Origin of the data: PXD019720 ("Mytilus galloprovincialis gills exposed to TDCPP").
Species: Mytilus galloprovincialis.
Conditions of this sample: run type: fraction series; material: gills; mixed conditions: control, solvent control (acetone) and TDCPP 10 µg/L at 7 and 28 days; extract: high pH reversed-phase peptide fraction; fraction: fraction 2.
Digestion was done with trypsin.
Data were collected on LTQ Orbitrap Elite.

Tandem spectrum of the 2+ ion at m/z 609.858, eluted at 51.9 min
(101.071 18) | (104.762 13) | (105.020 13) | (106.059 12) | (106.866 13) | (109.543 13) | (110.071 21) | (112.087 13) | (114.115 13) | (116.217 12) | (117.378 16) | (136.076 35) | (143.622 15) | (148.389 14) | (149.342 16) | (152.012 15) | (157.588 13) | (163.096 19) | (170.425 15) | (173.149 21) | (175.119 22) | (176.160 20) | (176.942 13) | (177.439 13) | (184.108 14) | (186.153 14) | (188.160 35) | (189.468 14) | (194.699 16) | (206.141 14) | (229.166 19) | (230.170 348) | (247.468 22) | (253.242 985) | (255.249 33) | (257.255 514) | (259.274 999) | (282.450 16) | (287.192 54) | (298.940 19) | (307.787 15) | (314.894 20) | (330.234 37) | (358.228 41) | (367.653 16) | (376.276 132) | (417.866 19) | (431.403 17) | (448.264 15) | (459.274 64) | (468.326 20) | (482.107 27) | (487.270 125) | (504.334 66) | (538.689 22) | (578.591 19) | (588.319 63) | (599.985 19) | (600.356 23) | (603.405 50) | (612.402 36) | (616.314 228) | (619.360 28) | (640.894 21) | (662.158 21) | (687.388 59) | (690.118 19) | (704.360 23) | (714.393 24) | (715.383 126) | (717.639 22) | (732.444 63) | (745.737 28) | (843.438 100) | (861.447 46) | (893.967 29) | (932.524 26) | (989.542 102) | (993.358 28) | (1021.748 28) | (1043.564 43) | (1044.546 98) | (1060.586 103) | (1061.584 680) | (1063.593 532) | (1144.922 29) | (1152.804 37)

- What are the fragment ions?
  376.276: y1, 504.334: y2, 603.405: y3, 732.444: y4, 932.524: y6, 287.192: b1, 358.228: b2, 487.270: b3, 616.314: b4, 715.383: b5, 843.438: b6, 330.234: a2, 459.274: a3, 588.319: a4, 687.388: a5, 101.071: immonium Q, 230.170: whole tag

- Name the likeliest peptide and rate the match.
    [+229.1629]-GAEEVQK[+229.1629] | firm, 98%